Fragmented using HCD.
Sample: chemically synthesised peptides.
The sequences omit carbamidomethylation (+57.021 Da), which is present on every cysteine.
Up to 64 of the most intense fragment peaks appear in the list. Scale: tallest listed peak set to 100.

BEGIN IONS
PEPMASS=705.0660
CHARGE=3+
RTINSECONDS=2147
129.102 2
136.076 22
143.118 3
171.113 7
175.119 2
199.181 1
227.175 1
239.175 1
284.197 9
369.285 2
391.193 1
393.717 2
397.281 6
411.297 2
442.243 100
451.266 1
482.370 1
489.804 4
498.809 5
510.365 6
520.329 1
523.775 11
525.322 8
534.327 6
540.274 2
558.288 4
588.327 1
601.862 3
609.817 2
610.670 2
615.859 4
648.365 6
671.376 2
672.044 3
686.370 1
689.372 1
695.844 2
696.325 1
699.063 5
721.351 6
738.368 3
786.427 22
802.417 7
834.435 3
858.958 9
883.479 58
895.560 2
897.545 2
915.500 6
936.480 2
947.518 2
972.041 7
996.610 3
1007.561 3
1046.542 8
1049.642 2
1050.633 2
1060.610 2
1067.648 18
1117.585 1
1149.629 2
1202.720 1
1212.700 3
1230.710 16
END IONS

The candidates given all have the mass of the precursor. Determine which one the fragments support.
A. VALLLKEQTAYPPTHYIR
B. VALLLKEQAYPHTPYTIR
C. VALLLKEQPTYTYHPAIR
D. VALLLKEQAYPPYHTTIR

A

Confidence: 99%
Labelled peaks: 136.076 immonium Y | 143.118 a2 | 171.113 b2 | 175.119 y1 | 199.181 internal LL-CO | 227.175 internal LL | 284.197 b3 | 369.285 a4 | 393.717 y6 2+ | 397.281 b4 | 411.297 internal ALLL | 442.243 y7 2+ | 451.266 y3 | 482.370 a5 | 489.804 b9-H2O 2+ | 498.809 b9 2+ | 510.365 b5 | 523.775 y8 2+ | 525.322 b10-H2O 2+ | 534.327 b10 2+ | 588.327 y4 | 609.817 y10 2+ | 610.670 y15 3+ | 615.859 b11 2+ | 648.365 y16 3+ | 672.044 y17 3+ | 689.372 y5 | 699.063 precursor-H2O 3+ | 738.368 y12 2+ | 786.427 y6 | 802.417 y13 2+ | 858.958 y14 2+ | 883.479 y7 | 895.560 b8 | 915.500 y15 2+ | 972.041 y16 2+ | 996.610 b9 | 1007.561 y17 2+ | 1046.542 y8 | 1049.642 b10-H2O | 1067.648 b10 | 1117.585 y9 | 1202.720 a11 | 1212.700 b11-H2O | 1230.710 b11